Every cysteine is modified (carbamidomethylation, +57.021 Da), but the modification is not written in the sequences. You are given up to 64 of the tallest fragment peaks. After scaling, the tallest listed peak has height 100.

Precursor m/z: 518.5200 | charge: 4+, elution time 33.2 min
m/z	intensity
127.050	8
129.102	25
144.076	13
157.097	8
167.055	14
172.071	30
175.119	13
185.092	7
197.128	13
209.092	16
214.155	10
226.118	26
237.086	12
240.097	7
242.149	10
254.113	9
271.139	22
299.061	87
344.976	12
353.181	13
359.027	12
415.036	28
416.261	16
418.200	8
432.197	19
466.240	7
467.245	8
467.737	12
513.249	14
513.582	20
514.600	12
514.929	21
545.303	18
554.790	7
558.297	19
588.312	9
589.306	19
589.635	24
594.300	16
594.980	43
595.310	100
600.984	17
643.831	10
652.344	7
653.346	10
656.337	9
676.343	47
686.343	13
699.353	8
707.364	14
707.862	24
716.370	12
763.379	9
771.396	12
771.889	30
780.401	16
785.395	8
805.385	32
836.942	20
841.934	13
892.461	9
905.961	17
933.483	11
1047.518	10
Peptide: NGVQLQQQKNKEMEQLR (prob. 0.99)
Molecular formula: C85H147N29O29S
Mass error: -6.3 ppm
Intensity explained: 38%
Protein: Syncoilin (SYNC, Q9H7C4)
Residues: 426-442
Species: Homo sapiens
Measured neutral mass: 2070.051 Da
Order not shown by the fragments: N1-G2, Q15-L16
Interpreted peaks:
y(1) 175.119
y(3) 416.261
y(4) 545.303
y(5) 676.343
y(6) 805.385
y(7) 933.483
y(7)^2 467.245
y(8) 1047.518
y(9)^2 588.312
y(10)^2 652.344
y(11)^2 716.370
y(12)^2 780.401
y(13)^2 836.942
y(13)^3 558.297
y(14)^3 600.984
b(2) 172.071
b(3) 271.139
y(10)-NH3^2 643.831
y(11)-H2O^2 707.364
y(11)-NH3^2 707.862
y(12)-H2O^2 771.396
y(12)-NH3^2 771.889
y(14)-NH3^2 892.461
b(3)-NH3 254.113
a(2) 144.076

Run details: The sample analysed here came from Homo sapiens. Proteolysis: trypsin. Tandem mass spectra were obtained by HCD.